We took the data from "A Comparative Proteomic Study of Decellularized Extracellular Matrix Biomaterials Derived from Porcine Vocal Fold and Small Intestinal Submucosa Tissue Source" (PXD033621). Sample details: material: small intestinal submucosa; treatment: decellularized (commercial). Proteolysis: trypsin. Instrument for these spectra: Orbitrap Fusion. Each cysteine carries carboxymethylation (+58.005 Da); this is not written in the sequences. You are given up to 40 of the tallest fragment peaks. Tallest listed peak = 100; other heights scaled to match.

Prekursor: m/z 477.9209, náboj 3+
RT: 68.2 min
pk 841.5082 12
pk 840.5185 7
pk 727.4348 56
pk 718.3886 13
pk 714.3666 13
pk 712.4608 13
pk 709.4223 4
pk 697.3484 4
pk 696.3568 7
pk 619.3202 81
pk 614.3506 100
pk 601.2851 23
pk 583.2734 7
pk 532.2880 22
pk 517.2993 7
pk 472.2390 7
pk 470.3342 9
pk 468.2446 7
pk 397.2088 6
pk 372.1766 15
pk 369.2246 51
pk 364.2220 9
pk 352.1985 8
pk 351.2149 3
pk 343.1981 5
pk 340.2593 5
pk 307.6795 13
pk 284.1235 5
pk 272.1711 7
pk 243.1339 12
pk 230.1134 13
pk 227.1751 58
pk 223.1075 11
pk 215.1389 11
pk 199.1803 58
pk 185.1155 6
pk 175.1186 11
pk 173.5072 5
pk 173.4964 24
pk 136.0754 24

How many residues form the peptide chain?
12 residues long.

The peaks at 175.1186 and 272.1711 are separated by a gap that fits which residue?
The two peaks differ by 97.0525; this matches proline (P), residue mass 97.0528.

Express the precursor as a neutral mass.
The expression (m/z − 1.00728) × 3 evaluates to 1430.741 Da.

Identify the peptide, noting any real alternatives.
TQLEEIVSYPPR
Confidence: 0.99
Other contenders: none in contention

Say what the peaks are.
y1 +R 175.1186; y2 +P 272.1711; y3 +P 369.2246; y3^2 185.1155; y4 +Y 532.2880; y5 +S 619.3202; y6 +V 718.3886; b2 +TQ 230.1134; b3 +L 343.1981; b4 +E 472.2390; b5 +E 601.2851; b6 +I 714.3666; y3-H2O 351.2149; y3-NH3 352.1985; b5-H2O 583.2734; b6-H2O 696.3568; internal-LE-CO 215.1389; internal-LE 243.1339; internal-LEE 372.1766; immonium Y 136.0754

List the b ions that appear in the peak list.
b2, b3, b4, b5 and b6.